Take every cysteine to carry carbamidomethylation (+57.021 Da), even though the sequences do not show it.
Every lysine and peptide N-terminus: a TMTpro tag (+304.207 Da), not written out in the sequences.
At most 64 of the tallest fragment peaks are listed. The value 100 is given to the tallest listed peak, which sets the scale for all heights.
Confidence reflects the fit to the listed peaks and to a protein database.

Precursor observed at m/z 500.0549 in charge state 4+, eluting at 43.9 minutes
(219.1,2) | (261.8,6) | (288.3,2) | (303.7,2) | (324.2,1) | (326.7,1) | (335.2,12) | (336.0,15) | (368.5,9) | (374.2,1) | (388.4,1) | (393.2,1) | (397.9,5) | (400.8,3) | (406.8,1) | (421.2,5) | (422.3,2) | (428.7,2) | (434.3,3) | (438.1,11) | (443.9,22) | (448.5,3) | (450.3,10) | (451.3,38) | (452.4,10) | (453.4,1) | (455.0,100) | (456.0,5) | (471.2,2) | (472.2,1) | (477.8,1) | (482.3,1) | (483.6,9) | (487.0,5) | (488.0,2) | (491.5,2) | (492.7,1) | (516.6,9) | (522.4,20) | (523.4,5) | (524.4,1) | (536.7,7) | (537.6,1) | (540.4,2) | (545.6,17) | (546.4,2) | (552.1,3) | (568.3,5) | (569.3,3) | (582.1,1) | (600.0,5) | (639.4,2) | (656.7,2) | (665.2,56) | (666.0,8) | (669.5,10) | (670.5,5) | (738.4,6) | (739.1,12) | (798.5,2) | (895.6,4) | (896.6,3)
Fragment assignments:
* 451.3 = y1 +K
* 522.4 = y2 +A
* 261.8 = y2^2+
* 669.5 = y3 +F
* 335.2 = y3^2+
* 895.6 = y5 +PE
* 448.5 = y5^2+
* 545.6 = y7^2+ +PP
* 397.9 = b2^2+ +GK
* 455.0 = b3^2+ +N
* 552.1 = b5^2+ +PP
* 665.2 = b7^2+ +PE
* 738.4 = b8^2+ +F
* 434.3 = y1-17
* 452.4 = y1 isotope
* 523.4 = y2 isotope
* 670.5 = y3 isotope
Candidate: GKNPPPEFAK, confident, 99%
Chemical formula: C74[13C]21H152N16[15N]6O23
Error: -1.1 ppm
Matched intensity: 62%
Bond coverage: 6 of 9
Protein's organism: Homo sapiens
Neutral mass: 1996.190 Da
Order taken from the database: G1-K2, P6-E7

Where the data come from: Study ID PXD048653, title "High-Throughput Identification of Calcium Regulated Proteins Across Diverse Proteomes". The sample is from Homo sapiens. Recorded for this sample: strain: HEK293T; material: cell lysate, soluble fraction after heating; treatment: thermal gradient 42-62 °C (PISA); fraction: 2. The proteins underwent trypsin digestion. MS instrument: Orbitrap Eclipse | fragmentation: CID. Fragment masses are of low resolution, good to about 0.5 m/z.